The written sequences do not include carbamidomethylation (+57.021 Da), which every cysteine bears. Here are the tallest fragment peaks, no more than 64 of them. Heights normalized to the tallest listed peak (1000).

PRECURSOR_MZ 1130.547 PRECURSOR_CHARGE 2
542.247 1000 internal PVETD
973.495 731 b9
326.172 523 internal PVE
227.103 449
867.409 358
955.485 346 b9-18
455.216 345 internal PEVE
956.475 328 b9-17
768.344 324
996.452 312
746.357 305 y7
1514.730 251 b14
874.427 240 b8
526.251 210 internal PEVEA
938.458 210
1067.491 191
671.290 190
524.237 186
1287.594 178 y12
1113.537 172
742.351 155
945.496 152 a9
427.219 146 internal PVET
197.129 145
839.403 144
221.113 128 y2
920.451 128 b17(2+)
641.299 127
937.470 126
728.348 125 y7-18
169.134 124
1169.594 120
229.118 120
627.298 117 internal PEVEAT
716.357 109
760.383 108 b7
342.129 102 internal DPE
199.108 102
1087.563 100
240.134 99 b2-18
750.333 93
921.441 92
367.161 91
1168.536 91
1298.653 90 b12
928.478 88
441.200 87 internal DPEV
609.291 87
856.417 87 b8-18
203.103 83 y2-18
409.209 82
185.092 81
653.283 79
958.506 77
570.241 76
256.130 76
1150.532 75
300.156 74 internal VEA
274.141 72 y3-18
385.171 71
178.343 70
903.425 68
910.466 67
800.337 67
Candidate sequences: {"EKNTSSLNVPVETDPEVEATT": 0.90}
Backbone bonds with an ion: 7 of 20
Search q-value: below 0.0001
Neutral mass: 2259.079 Da
Residues whose order the peaks leave open: E1-L7, P10-E12, T13-D14, P15-V17, E18-A19

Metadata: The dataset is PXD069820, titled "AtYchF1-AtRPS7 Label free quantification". The sample comes from Arabidopsis thaliana. The digestion used trypsin. Run on Orbitrap Fusion Lumos, fragmented with HCD.